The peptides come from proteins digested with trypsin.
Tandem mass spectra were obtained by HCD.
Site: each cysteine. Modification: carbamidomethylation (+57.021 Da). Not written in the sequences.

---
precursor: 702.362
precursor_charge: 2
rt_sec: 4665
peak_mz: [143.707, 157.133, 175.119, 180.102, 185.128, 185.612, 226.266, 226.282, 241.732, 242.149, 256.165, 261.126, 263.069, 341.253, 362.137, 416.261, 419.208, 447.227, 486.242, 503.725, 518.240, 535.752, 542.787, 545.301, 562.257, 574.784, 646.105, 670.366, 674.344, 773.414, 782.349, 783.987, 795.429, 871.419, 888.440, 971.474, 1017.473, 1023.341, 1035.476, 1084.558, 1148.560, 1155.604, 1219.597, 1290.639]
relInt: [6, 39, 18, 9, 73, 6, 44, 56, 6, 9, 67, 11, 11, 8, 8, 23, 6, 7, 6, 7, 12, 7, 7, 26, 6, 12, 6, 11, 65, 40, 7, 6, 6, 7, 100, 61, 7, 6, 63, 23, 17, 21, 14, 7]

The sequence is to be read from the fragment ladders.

Precursor m/z 702.362, charge 2+, neutral mass 1402.709 Da.

From the C-terminus, the y series, with water plus one proton (19.018) as its origin:
y1 175.119: +156.101 = R
y 416.261: +241.142 = a gap consistent with L/I + Q
y 545.301: +129.040 = E
y 674.344: +129.043 = E
y 773.414: +99.070 = V
y 888.440: +115.026 = D
y 1035.476: +147.036 = M(+15.99)
y 1148.560: +113.084 = L/I
y 1219.597: +71.037 = A
y 1290.639: +71.042 = A
Between the last y ion and the whole peptide (MH+): 113.08 = L/I

In the b series, reading runs from the N-terminus and begins at a proton (1.007):
b2 185.128: +184.121 = a gap consistent with A + L/I
b3 256.165: +71.037 = A

These singly charged ions give only part of the sequence: LAALM[+15.9949]DVEE[241.142]R. Read L as L or I.

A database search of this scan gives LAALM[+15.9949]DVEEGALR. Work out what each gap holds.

241.142: GAL, 241.143 by calculation
Peptide mass: 1402.713 Da (calculated).

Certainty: 99%
Fragment matches:
157.133: a2
175.119: y1
185.128: b2
242.149: int GAL
256.165: b3
261.126: int LM[+15.9949]
263.069: int M[+15.9949]D
362.137: int M[+15.9949]DV
416.261: y4
486.242: y9-CH4SO²⁺
518.240: y9²⁺
542.787: y10-CH4SO²⁺
545.301: y5
574.784: y10²⁺
670.366: precursor-CH4SO²⁺
674.344: y6
773.414: y7
795.429: b8-CH4SO
871.419: y8-NH3
888.440: y8
971.474: y9-CH4SO
1017.473: y9-H2O
1035.476: y9
1084.558: y10-CH4SO
1148.560: y10
1155.604: y11-CH4SO
1219.597: y11
1290.639: y12